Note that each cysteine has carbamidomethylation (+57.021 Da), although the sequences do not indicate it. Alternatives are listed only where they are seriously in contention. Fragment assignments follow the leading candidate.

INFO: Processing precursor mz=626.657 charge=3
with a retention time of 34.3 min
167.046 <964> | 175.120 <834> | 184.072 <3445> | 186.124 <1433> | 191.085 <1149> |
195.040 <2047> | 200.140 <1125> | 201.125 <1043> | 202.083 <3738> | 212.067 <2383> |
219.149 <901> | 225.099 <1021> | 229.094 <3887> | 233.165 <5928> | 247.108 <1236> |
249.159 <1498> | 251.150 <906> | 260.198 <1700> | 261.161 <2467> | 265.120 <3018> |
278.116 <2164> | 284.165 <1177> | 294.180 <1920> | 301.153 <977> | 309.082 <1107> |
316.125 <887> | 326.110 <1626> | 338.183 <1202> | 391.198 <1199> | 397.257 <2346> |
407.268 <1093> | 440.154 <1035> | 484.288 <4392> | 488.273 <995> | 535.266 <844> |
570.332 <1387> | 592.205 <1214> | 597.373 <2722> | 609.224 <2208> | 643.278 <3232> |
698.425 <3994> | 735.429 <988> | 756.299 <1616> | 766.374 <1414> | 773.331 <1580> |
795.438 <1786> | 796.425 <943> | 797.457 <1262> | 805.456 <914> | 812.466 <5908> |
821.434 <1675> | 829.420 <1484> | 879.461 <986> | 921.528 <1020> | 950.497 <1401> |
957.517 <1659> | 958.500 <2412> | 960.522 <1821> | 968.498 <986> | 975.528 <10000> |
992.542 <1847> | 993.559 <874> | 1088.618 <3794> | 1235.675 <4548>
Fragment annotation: y2 at 260.198, y3 at 397.257, y4 at 484.288, y5 at 597.373, y6 at 698.425, y7 at 812.466, y8 at 975.528, y8^2 at 488.273, y9 at 1088.618, y10 at 1235.675, b2 at 229.094, b6 at 643.278, y7-17 at 795.438, y8-18 at 957.517, y8-17 at 958.500, b2-17 at 212.067, b3-17 at 326.110, b7-17 at 773.331, int(NS-18) at 184.072, int(LS) at 201.125, int(NS) at 202.083, int(SH) at 225.099, int(FI-28) at 233.165, int(HL) at 251.150, int(FI) at 261.161, int(YN) at 278.116, int(SNV) at 301.153, int(NNS) at 316.125, int(LSH) at 338.183, int(IYN) at 391.198
Proposed peptide: NNNSNVFIYNTLSHLK
Confidence: confident, 99%
Mods: none; Elemental formula: C83H128N24O26; Monoisotopic mass: 1876.9432 Da; Matched intensity: 65%; Cleavages seen: 10 of 15; Measured neutral mass: 1876.949 Da

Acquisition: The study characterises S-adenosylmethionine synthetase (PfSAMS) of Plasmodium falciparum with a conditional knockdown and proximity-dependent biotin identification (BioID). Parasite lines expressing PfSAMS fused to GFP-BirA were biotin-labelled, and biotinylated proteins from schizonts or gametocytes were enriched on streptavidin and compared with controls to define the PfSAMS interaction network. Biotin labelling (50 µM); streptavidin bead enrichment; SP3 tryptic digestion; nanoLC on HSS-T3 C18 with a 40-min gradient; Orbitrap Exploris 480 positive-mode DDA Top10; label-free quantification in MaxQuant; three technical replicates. Conditions of this sample: organism: Plasmodium falciparum; strain: NF54; extract: streptavidin pull-down of biotinylated proteins; method: nanoLC-MS/MS Orbitrap Exploris 480 DDA positive mode. Protein cleavage by trypsin. The data were collected using HCD fragmentation.